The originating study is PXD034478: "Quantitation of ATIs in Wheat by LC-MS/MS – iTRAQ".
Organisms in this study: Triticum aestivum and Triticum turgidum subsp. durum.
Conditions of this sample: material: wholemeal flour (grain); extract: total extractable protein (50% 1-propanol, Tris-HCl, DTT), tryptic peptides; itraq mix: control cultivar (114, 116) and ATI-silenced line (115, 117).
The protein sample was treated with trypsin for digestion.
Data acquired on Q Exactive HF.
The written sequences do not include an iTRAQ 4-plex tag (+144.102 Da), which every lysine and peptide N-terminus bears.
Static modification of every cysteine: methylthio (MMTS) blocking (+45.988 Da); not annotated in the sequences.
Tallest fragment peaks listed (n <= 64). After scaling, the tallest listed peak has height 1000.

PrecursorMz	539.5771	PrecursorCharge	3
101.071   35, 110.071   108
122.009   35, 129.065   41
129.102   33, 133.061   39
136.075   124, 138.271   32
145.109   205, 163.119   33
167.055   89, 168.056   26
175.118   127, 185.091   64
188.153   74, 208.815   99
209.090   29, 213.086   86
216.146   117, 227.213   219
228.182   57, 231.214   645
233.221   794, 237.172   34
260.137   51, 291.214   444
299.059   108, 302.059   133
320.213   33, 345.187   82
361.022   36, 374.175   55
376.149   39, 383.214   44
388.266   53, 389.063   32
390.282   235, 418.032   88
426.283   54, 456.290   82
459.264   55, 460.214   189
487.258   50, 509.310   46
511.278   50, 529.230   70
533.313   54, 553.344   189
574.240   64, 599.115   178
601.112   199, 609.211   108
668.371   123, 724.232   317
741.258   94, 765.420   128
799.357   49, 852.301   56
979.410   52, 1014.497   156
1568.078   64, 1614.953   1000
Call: AEDCDQPDYVK
Probability correct: 0.99
Modified residues: only the fixed ones; Calculated monoisotopic mass: 1615.7102 Da; Matched intensity: 31%; Bonds covered: 10 of 10
Annotated peaks:
| m/z | ion |
|---|---|
| 101.071 | imm Q |
| 136.075 | imm Y |
| 145.109 | cleaved tag |
| 188.153 | a1 |
| 216.146 | b1 |
| 291.214 | y1 |
| 345.187 | b2 |
| 376.149 | int(PDY) |
| 383.214 | y5(2+) |
| 390.282 | y2 |
| 460.214 | b3 |
| 553.344 | y3 |
| 609.211 | b4 |
| 668.371 | y4 |
| 724.232 | b5 |
| 765.420 | y5 |
| 852.301 | b6 |